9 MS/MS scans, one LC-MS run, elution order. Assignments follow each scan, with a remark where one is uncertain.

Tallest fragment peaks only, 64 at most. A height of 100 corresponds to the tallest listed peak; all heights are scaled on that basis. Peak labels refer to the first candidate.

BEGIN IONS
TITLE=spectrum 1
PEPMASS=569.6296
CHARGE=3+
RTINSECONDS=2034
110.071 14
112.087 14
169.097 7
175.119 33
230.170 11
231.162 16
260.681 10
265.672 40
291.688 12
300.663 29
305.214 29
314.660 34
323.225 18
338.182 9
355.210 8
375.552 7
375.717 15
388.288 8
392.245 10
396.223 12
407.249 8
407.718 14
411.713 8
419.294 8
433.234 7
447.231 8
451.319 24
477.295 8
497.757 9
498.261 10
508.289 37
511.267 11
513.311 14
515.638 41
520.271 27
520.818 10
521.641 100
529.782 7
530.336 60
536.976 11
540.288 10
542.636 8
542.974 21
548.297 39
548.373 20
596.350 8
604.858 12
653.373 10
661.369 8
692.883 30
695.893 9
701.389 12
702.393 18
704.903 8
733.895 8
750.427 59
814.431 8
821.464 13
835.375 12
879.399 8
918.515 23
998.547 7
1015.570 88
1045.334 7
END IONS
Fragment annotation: immonium R-NH3 112.09 | y1 175.12 | b1^2 231.16 | b2-H3PO4^2 265.67 | tag ion 305.21 | b2^2 314.66 | y3-CH4SO 355.21 | y7-CH4SO^2 375.72 | PGLQ internal 396.22 | y7^2 407.72 | b4^2 411.71 | b5^2 447.23 | y10-CH4SO^2 508.29 | b2-H3PO4 530.34 | p-H3PO4^3 536.98 | y10^2 540.29 | p-CH4SO^3 548.30 | y5-CH4SO 596.35 | y6-CH4SO 653.37 | y7-CH4SO 750.43 | y7 814.43 | y8-CH4SO 821.46 | y9-CH4SO 918.52 | y10-CH4SO 1015.57
Ranked matches: {"[TMTpro]-RS[Phospho]PPAPGLQPM[Oxidation]R": "90%"}
Intensity explained: 50%; Bonds covered: 5 of 11; Taxon: Homo sapiens

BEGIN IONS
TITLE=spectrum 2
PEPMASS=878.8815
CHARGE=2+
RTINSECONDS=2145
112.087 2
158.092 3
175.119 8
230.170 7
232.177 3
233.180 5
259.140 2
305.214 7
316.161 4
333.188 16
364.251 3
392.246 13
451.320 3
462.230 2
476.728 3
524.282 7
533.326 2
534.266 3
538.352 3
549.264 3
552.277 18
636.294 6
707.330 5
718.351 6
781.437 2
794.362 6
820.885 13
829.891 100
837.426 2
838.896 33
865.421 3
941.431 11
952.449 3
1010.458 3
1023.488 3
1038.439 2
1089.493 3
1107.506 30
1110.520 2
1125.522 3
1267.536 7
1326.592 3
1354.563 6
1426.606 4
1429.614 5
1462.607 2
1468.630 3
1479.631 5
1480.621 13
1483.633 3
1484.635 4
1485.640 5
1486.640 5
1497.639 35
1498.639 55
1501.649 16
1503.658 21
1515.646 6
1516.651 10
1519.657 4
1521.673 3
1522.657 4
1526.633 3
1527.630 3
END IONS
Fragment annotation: immonium R-NH3 112.09 | y1-NH3 158.09 | y1 175.12 | y2-NH3 259.14 | tag ion 305.21 | y3-NH3 316.16 | y3 333.19 | a1 364.25 | b1 392.25 | y4 462.23 | a2 524.28 | b2-H2O 534.27 | y5 549.26 | b2 552.28 | y6 636.29 | y7 707.33 | b4-H3PO4 718.35 | y8 794.36 | p-H3PO4^2 829.89 | b5-H3PO4 865.42 | y9 941.43 | b6-H3PO4 952.45 | y10-H3PO4 1010.46 | b7-H3PO4 1023.49 | y11-H3PO4 1107.51 | b8-H3PO4 1110.52 | y12-H3PO4 1267.54 | b10-H3PO4 1326.59
Ranked matches: {"[TMTpro]-SC[Carbamidomethyl]PS[Phospho]FSASSEGTR": "99%"}
Intensity explained: 48%; Bonds covered: 10 of 12; Taxon: Homo sapiens

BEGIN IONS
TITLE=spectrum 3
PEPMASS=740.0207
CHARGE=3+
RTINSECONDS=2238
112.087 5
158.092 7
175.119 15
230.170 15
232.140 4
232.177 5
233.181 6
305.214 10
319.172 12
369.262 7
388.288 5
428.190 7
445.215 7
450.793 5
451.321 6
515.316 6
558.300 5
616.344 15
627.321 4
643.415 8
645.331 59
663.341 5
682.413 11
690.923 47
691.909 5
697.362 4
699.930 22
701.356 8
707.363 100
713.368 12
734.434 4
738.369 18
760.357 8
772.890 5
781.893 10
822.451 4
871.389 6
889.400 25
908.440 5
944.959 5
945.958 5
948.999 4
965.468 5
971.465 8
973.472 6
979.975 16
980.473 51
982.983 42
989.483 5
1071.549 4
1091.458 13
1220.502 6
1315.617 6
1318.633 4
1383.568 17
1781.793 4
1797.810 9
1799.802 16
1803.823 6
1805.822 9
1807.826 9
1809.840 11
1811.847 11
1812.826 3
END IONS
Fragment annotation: immonium R-NH3 112.09 | y1-NH3 158.09 | y1 175.12 | y2 232.14 | tag ion 305.21 | y3 319.17 | b1^2 369.26 | y5-H3PO4 445.22 | b2^2 450.79 | b3^2 515.32 | y6-H3PO4 558.30 | b5^2 616.34 | y7-H3PO4 645.33 | p-H3PO4^3 707.36 | y8-H3PO4 760.36 | b8-H2O^2 772.89 | b8^2 781.89 | y9-H3PO4 889.40 | y11-H3PO4 1091.46 | y12-H3PO4 1220.50 | y13-H3PO4 1383.57
Ranked matches: {"[TMTpro]-K[TMTpro]YESDEDSLGS[Phospho]SGR": "95%"}
Intensity explained: 43%; Bonds covered: 8 of 13; Taxon: Homo sapiens

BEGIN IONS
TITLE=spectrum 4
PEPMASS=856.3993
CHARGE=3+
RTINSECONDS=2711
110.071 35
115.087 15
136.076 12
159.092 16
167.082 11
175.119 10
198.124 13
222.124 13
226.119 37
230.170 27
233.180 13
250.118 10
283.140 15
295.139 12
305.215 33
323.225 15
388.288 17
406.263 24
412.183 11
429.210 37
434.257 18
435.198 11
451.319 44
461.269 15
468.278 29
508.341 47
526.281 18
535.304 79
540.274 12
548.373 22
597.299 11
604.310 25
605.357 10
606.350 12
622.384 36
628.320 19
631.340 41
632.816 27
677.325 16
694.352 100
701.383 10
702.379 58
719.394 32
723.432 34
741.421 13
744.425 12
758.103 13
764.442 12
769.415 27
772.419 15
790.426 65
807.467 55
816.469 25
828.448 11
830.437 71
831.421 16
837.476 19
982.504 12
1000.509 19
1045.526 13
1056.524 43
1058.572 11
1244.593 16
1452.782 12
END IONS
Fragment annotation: immonium W 159.09 | tag ion 305.22 | b1 406.26 | y1 451.32 | y2 508.34 | b2 535.30 | y3-NH3 605.36 | y3 622.38 | b4-H2O 701.38 | b4 719.39 | y4 723.43 | b5-H2O 772.42 | b5 790.43 | y5 837.48 | b7-H3PO4 1045.53
Ranked matches: {"[TMTpro]-TEPSAWS[Phospho]QDTGDANTNGK[TMTpro]": "90%", "[TMTpro]-TEPSAWSQDT[Phospho]GDANTNGK[TMTpro]": "10%"}
The site of the modification is ambiguous.
Intensity explained: 30%; Bonds covered: 9 of 17; Taxon: Homo sapiens

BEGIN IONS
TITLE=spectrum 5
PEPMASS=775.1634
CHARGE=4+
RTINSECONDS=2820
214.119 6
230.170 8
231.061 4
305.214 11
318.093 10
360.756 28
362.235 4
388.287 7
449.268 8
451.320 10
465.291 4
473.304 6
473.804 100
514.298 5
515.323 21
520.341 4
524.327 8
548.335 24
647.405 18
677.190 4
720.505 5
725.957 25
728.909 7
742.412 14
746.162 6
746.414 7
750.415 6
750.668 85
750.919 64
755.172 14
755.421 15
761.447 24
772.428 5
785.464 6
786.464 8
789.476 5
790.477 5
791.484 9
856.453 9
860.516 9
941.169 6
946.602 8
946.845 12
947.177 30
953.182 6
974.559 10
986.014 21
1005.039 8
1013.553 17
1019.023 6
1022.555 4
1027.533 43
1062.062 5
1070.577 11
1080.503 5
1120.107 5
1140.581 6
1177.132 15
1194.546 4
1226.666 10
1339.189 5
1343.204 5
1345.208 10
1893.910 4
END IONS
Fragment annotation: VN internal 214.12 | tag ion 305.21 | y3^2 360.76 | b1 362.24 | b2 449.27 | y1 451.32 | y5-NH3^2 465.29 | y5^2 473.80 | y6-H3PO4^2 515.32 | a3 520.34 | b3 548.34 | b4 647.41 | y3 720.51 | y10-H3PO4^2 728.91 | p-H3PO4^4 750.67 | p-H3PO4^4 isotope 750.92 | b5 761.45 | b12^2 772.43 | b6 860.52 | y5 946.60 | b7 974.56 | b16^2 986.01 | y15-H3PO4^2 1013.55 | b17-H3PO4^2 1027.53 | y16-H3PO4^2 1070.58 | y17-H3PO4^2 1120.11 | b19-H3PO4^2 1140.58 | y18-H3PO4^2 1177.13 | y19-H3PO4^2 1226.67
Ranked matches: {"[TMTpro]-GSVVNVNPTNTRPQSDT[Phospho]PEIRK[TMTpro]": "99%"}
Intensity explained: 67%; Bonds covered: 12 of 21; Taxon: Homo sapiens

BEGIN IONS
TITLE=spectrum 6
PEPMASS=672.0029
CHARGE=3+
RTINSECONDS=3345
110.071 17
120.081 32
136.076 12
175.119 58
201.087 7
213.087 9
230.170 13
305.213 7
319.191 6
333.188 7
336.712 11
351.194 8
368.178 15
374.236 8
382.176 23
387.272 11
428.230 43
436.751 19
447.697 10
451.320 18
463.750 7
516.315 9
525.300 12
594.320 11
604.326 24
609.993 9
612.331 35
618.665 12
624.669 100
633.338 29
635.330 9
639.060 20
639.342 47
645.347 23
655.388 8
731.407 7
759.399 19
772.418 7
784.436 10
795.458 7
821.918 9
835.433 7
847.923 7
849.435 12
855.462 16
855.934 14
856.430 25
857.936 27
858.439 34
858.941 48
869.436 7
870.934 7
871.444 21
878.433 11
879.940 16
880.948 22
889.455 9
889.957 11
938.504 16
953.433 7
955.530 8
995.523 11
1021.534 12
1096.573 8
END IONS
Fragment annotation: immonium F 120.08 | immonium Y 136.08 | y1 175.12 | tag ion 305.21 | y5^2 336.71 | y3 387.27 | y7^2 436.75 | y4 516.32 | b2 525.30 | b3-H2O 594.32 | b3 612.33 | p-H3PO4^3 639.34 | y5-NH3 655.39 | a4 731.41 | b4 759.40 | y6-NH3 784.44 | b12-H3PO4^2 821.92 | y7-NH3 855.46 | y8-H3PO4 955.53
Ranked matches: {"[TMTpro]-GYSFTTT[Phospho]AEREIVR": "60%", "[TMTpro]-GYSFTT[Phospho]TAEREIVR": "20%", "[TMTpro]-GYSFT[Phospho]TTAEREIVR": "20%"}
The site of the modification is ambiguous.

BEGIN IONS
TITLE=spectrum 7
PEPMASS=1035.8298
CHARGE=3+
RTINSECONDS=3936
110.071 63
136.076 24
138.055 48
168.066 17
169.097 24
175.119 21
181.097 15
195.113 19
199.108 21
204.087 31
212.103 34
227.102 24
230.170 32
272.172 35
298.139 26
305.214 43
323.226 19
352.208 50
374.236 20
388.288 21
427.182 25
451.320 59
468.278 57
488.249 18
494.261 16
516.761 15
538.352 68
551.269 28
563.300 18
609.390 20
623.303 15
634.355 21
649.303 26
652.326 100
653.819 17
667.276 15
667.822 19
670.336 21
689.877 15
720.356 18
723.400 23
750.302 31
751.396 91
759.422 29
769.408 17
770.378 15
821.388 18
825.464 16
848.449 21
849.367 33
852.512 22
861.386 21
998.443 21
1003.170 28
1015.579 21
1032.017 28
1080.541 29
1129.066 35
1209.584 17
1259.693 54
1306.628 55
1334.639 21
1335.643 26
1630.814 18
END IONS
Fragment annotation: immonium H 110.07 | immonium Y 136.08 | tag ion 305.21 | y4-H2O^2 374.24 | y1 451.32 | y2 538.35 | PPPPME internal 649.30 | b3-H3PO4 652.33 | PPMEPD internal 667.28 | y9-H2O^2 689.88 | b3 750.30 | b4-H3PO4 751.40 | b5-H3PO4 848.45 | b4 849.37 | y5 852.51 | p-H3PO4^3 1003.17 | y6 1015.58 | y15^2 1032.02 | y16^2 1080.54 | y17^2 1129.07 | y8 1259.69
Ranked matches: {"[TMTpro]-S[Phospho]YDVPPPPMEPDHPFYSNISK[TMTpro]": "90%"}
Intensity explained: 44%; Bonds covered: 9 of 20

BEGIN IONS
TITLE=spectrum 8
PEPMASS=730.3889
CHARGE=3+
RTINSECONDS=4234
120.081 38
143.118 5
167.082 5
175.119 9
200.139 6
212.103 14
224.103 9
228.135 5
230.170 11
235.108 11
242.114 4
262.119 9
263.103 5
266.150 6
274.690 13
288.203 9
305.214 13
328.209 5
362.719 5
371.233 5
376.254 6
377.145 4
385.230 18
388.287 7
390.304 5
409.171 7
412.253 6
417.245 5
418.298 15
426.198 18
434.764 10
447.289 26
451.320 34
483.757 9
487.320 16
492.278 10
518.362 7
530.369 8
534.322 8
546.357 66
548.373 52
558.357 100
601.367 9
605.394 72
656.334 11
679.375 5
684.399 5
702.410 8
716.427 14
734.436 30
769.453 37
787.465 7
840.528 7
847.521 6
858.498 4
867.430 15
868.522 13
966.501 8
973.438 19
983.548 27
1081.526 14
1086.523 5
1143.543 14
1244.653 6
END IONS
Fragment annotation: immonium F 120.08 | NL-CO internal 200.14 | PN internal 212.10 | NL internal 228.14 | DF-CO internal 235.11 | FN internal 262.12 | DF internal 263.10 | y2^2 274.69 | tag ion 305.21 | DFN internal 377.15 | a1 390.30 | b1 418.30 | PNVD internal 426.20 | y1 451.32 | b2-H3PO4 487.32 | y2 548.37 | b3-H3PO4 558.36 | y3 605.39 | b3 656.33 | y4-H2O 716.43 | y4 734.44 | b5-H3PO4 769.45 | y5 847.52 | b5 867.43 | b6-H3PO4 868.52 | b6 966.50 | b7-H3PO4 983.55 | b7 1081.53 | b9-H3PO4 1244.65
Ranked matches: {"[TMTpro]-IS[Phospho]APNVDFNLEGPK[TMTpro]": "99%"}
Intensity explained: 63%; Bonds covered: 10 of 13; Taxon: Homo sapiens

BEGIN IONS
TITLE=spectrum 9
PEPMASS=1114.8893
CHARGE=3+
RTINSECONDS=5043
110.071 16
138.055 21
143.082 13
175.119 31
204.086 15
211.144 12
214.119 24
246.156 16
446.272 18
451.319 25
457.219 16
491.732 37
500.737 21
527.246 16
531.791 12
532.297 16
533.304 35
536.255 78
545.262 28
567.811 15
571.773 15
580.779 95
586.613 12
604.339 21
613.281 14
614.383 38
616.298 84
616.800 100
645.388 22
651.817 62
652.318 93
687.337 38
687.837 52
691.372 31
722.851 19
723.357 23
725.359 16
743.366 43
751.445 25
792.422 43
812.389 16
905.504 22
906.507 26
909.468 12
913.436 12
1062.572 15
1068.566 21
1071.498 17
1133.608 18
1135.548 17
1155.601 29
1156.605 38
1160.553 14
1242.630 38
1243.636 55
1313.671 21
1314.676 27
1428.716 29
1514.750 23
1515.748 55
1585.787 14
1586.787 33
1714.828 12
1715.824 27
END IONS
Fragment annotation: y1 175.12 | AAA internal 214.12 | y2 246.16 | y4 446.27 | y5 533.30 | y6 604.34 | b4-H3PO4 645.39 | y7 691.37 | b4-H2O 725.36 | b4 743.37 | y8 792.42 | b5-H2O 812.39 | y9 905.50 | b6-H2O 913.44 | b9-H3PO4 1062.57 | y10 1068.57 | b8-H2O 1071.50 | b10-H3PO4 1133.61 | y11 1155.60 | y11 isotope 1156.61 | b9 1160.55 | y12 1242.63 | y12 isotope 1243.64 | y13 1313.67 | y13 isotope 1314.68 | y15 1514.75 | b14 1515.75 | y16 1585.79 | y17 1714.83
Ranked matches: {"[TMTpro]-S[Phospho]GTISTSAAAAAAALEASNASSYLTSASSLAR": "80%", "[TMTpro]-SGT[Phospho]ISTSAAAAAAALEASNASSYLTSASSLAR": "20%"}
The site of the modification is ambiguous.
Taxon: Homo sapiens

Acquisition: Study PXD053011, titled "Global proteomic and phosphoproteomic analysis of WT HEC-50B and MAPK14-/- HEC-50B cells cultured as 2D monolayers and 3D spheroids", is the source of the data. Species sampled: Homo sapiens. Peptides were generated by digestion with trypsin. Fragment spectra were generated by HCD and measured on Orbitrap Exploris 480.